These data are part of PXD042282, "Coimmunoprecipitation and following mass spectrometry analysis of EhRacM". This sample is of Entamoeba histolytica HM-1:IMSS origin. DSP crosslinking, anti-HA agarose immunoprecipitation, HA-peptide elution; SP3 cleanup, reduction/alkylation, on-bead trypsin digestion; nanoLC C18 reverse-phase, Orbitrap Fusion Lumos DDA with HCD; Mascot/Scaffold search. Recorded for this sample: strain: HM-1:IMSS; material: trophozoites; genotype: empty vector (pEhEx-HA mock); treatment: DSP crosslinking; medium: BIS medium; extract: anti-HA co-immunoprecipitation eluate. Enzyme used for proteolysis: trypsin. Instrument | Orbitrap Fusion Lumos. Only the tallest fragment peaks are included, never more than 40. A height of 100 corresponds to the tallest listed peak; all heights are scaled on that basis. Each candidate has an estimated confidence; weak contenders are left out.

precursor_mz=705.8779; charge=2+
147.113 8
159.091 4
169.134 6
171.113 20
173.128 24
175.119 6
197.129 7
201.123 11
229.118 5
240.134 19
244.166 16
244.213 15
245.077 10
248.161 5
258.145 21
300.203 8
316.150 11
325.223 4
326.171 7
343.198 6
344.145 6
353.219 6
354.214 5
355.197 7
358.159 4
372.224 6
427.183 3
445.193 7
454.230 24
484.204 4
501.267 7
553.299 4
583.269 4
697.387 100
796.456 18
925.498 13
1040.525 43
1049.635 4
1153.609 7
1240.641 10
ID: GISIDEVPVEQPK 0.99
Precursor mass error: +0.7 ppm
Explained intensity: 87%
Protein: PH domain containing protein (EHI_192960, B1N4D4)
Observed mass: 1409.741 Da
Peaks accounted for: 147.113 -> y1 | 169.134 -> internal VP-CO | 171.113 -> b2 | 173.128 -> internal IS-CO | 197.129 -> internal VP | 201.123 -> internal IS | 229.118 -> internal ID | 240.134 -> b3-H2O | 244.166 -> y2 | 245.077 -> internal DE | 258.145 -> b3 | 316.150 -> internal SID | 326.171 -> internal EVP | 344.145 -> internal DEV | 353.219 -> b4-H2O | 354.214 -> y3-H2O | 355.197 -> y3-NH3 | 358.159 -> internal IDE | 372.224 -> y3 | 445.193 -> internal SIDE | 454.230 -> internal PVEQ | 501.267 -> y4 | 697.387 -> y6 | 796.456 -> y7 | 925.498 -> y8 | 1040.525 -> y9 | 1153.609 -> y10 | 1240.641 -> y11